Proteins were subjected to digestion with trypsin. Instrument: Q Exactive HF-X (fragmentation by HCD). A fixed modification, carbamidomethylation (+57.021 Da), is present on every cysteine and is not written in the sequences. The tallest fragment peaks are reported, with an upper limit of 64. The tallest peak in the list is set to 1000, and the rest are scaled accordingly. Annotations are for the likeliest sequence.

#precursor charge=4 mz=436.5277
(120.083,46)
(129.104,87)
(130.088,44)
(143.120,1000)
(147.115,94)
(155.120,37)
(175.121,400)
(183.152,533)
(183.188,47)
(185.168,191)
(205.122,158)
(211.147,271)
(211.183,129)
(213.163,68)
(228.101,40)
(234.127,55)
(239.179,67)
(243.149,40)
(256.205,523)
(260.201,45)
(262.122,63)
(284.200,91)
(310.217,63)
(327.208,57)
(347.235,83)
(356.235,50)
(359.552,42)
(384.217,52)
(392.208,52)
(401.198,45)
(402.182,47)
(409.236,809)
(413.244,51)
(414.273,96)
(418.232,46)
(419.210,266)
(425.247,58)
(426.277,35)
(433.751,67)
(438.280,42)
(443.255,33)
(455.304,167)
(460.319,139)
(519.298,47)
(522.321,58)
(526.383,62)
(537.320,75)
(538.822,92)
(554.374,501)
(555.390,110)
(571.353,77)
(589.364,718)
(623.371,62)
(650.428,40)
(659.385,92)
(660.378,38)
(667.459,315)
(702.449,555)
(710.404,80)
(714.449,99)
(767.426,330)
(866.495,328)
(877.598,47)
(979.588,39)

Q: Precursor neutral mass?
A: From (m/z − 1.00728) × 4 we get 1742.082 Da.

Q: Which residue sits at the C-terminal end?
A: Arginine, R.

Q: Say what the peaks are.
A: 175.121 = y1 +R, 409.236 = y3 +PH, 205.122 = y3^2, 522.321 = y4 +I, 623.371 = y5 +T, 710.404 = y6 +S, 767.426 = y7 +G, 384.217 = y7^2, 866.495 = y8 +V, 433.751 = y8^2, 979.588 = y9 +I, 538.822 = y10^2 +P, 359.552 = y10^3, 243.149 = b2 +KN, 356.235 = b3 +L, 455.304 = b4 +V, 554.374 = b5 +V, 667.459 = b6 +L, 877.598 = b8 +PI, 392.208 = y3-NH3, 438.280 = b4-NH3, 650.428 = b6-NH3, 310.217 = int VLP, 327.208 = int NLV, 426.277 = int NLVV

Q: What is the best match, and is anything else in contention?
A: KNLVVLPIVGSTIPHR, very strong